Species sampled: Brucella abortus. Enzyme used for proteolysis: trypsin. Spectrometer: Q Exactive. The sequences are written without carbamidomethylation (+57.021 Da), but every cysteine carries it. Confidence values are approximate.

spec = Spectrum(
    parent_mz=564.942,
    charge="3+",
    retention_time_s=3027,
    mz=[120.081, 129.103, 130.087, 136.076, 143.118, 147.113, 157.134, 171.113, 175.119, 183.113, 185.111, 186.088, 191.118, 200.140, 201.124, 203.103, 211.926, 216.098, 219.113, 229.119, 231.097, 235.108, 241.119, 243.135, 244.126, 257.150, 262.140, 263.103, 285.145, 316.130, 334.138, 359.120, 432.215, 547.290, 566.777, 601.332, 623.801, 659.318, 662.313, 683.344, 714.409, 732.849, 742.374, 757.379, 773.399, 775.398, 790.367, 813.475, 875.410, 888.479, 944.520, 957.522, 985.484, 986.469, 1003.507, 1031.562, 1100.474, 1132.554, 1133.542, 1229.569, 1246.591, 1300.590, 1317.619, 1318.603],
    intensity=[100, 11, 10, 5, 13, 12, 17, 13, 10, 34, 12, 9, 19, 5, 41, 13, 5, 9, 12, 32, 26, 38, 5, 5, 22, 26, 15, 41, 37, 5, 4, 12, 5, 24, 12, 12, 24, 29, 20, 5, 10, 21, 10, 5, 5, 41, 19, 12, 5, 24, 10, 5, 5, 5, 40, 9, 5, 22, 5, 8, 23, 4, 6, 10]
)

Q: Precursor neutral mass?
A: 1691.804 Da, i.e. (m/z − 1.00728) × 3.

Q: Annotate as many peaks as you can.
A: 147.113 [y1], 262.140 [y2], 662.313 [y5], 775.398 [y6], 888.479 [y7], 1003.507 [y8], 1132.554 [y9], 566.777 [y9^2], 1246.591 [y10], 623.801 [y10^2], 1317.619 [y11], 659.318 [y11^2], 732.849 [y12^2], 790.367 [y13^2], 229.119 [b2], 129.103 [y1-H2O], 130.087 [y1-NH3], 244.126 [y2-H2O], 757.379 [y6-H2O], 1229.569 [y10-NH3], 201.124 [a2], 186.088 [AN internal], 191.118 [FA-CO internal], 219.113 [FA internal], 235.108 [DF-CO internal], 263.103 [DF internal], 334.138 [DFA internal], 359.120 [NED internal], 120.081 [immonium F]

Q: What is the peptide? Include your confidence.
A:
1. LDFANEDILDREDK (very high, 99%)

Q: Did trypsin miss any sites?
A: Missed cleavages: 1; C-terminal to R11.

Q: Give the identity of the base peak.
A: For m/z 120.081, the assignment is immonium F: the immonium ion of phenylalanine.